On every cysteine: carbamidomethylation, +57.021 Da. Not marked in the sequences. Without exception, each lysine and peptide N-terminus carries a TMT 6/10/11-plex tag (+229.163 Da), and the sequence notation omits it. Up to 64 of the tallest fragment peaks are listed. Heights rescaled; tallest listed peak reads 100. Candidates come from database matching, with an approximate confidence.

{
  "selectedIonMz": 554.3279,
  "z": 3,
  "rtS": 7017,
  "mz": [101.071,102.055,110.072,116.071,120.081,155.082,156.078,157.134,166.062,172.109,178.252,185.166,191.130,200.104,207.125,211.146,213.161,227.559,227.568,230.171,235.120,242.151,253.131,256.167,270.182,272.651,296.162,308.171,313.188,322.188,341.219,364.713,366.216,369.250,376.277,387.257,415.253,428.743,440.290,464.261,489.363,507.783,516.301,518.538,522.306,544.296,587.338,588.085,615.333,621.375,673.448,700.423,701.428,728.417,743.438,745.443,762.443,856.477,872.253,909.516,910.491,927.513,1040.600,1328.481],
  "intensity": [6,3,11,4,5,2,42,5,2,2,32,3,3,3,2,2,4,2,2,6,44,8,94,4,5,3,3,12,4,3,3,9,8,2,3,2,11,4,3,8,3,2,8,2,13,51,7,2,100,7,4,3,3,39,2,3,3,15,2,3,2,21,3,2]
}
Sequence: GQEALQALVGVLPH 0.99
Modified residues: only the fixed ones
Chemical formula: C72[13C]4H126N19[15N]O21
Calculated monoisotopic mass: 1659.9511 Da
Precursor error: +6.5 ppm
Organism: Desulfitobacterium hafniense
Neutral mass: 1659.962 Da
Explained peaks: 101.071 (Q immonium); 102.055 (E immonium); 110.072 (H immonium); 156.078 (y1); 172.109 (int. QA-28); 185.166 (int. LV-28); 200.104 (int. QA); 211.146 (int. LP); 213.161 (int. LV); 230.171 (intact tag); 235.120 (y2-18); 242.151 (int. LQ); 253.131 (y2); 256.167 (int. VGV); 270.182 (int. LVG); 313.188 (int. ALQ); 341.219 (int. ALVG); 366.216 (y3); 369.250 (int. LVGV); 387.257 (a2); 415.253 (b2); 516.301 (a3); 522.306 (y5); 544.296 (b3); 587.338 (a4); 615.333 (b4); 621.375 (y6); 700.423 (a5); 728.417 (b5); 856.477 (b6); 910.491 (b7-17); 927.513 (b7); 1040.600 (b8)

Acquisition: The sample derives from Desulfitobacterium hafniense DCB-2. Sample conditions: strain: DCB-2; material: cells; extract: OFF-Gel peptide fraction; fraction: 05. Cleavage enzyme: trypsin. MS instrument: Orbitrap Fusion Lumos | fragmentation: HCD.